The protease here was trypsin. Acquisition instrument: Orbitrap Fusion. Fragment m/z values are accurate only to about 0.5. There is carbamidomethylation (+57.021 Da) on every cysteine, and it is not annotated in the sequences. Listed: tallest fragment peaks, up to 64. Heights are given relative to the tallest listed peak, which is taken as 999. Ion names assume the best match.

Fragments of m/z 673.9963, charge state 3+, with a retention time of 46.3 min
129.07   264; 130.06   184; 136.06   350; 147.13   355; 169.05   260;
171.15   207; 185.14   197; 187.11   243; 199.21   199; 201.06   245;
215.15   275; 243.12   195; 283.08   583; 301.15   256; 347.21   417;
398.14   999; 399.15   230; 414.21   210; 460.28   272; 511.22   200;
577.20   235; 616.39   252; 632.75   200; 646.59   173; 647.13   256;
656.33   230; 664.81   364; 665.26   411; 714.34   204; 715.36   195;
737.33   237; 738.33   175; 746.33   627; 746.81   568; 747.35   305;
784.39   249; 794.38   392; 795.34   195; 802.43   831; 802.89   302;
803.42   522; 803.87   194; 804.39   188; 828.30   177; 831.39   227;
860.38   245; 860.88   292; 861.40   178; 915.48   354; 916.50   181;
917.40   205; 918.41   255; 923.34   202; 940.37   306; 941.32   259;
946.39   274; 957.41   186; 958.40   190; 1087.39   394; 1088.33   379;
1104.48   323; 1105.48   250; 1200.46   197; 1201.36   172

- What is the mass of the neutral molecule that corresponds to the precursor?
  The expression (m/z − 1.00728) × 3 evaluates to 2018.967 Da.

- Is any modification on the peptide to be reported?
  Yes. Present: oxidation on M9.

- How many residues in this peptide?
  The peptide is 18 residues long.

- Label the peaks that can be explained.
  129.07 y1-H2O+
136.06 imm(Y)
147.13 y1+
169.05 b2-H2O+
187.11 b2+
243.12 y2-NH3+
283.08 b3-H2O+
301.15 b3+
347.21 y3+
398.14 b4-H2O+
399.15 b4-H2O+ isotope
460.28 y4+
511.22 b5-H2O+
616.39 y6+
664.81 y12++
737.33 y13-H2O++
746.33 y13++
784.39 y8-H2O+
802.43 y8+
802.89 y14++
860.88 y15++
915.48 y9+
916.50 y9+ isotope
917.40 y16++
940.37 b8-H2O+
946.39 y17++
958.40 b8+
1087.39 b9-H2O+
1200.46 b10-H2O+
1201.36 b10-H2O+ isotope

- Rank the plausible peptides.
  EGNDLYHEM[Oxidation]IEGGVISLK (confidence 0.99)

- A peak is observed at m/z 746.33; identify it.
  m/z: 746.33 | Ion: y13++ | Description: the last 13 residues (YHEMIEGGVISLK), charge 2+

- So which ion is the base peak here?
  Ion: b4-H2O+. m/z: 398.14. Corresponds to the first 4 residues (EGND), charge 1+ after loss of water.

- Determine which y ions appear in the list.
  y1, y3, y4, y6, y8, y9, y12, y13, y14, y15, y16 and y17.